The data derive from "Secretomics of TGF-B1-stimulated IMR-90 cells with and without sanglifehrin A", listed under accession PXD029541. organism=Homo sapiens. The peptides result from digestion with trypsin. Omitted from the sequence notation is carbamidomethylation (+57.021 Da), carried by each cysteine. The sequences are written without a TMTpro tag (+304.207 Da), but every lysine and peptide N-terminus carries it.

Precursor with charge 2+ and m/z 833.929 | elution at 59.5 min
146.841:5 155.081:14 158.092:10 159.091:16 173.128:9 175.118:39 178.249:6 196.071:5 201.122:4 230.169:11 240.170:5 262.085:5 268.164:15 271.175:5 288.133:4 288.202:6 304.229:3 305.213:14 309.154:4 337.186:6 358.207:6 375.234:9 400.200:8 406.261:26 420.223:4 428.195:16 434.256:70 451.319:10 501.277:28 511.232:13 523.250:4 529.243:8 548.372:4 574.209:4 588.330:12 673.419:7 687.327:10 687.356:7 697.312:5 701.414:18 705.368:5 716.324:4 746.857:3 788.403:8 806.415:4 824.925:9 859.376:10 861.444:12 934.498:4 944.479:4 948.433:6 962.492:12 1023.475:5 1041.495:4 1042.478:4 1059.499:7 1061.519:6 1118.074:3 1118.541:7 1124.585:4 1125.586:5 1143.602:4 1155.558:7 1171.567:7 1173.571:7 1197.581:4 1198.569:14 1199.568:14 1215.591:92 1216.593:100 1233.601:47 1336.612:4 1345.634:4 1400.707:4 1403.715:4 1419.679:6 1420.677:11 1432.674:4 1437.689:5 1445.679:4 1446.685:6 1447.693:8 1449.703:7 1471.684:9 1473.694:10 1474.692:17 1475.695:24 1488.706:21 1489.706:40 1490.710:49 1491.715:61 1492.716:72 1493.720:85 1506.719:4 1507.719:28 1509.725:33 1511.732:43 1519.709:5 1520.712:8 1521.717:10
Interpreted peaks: 155.081: internal-PG; 158.092: y1-NH3; 159.091: immonium W; 173.128: internal-SL-CO; 175.118: y1; 201.122: internal-SL; 262.085: internal-CT; 268.164: internal-PGL; 271.175: y2-NH3; 288.202: y2; 305.213: whole tag; 358.207: y3-NH3; 375.234: y3; 406.261: a1; 428.195: internal-PGLC; 434.256: b1; 529.243: internal-PGLCT; 588.330: b3; 673.419: a4; 687.356: y5-H2O; 701.414: b4; 705.368: y5; 788.403: y6-H2O; 806.415: y6; 824.925: precursor-H2O++; 861.444: b5; 934.498: a6; 944.479: b6-H2O; 948.433: y7-H2O; 962.492: b6; 1061.519: y8-H2O; 1118.541: y9-H2O; 1215.591: y10-H2O; 1216.593: y10-H2O M+1; 1233.601: y10
Assignment: EPGLCTW[+15.9949]QSLR
Assignment confidence: 0.65
Observed mass: 1665.843 Da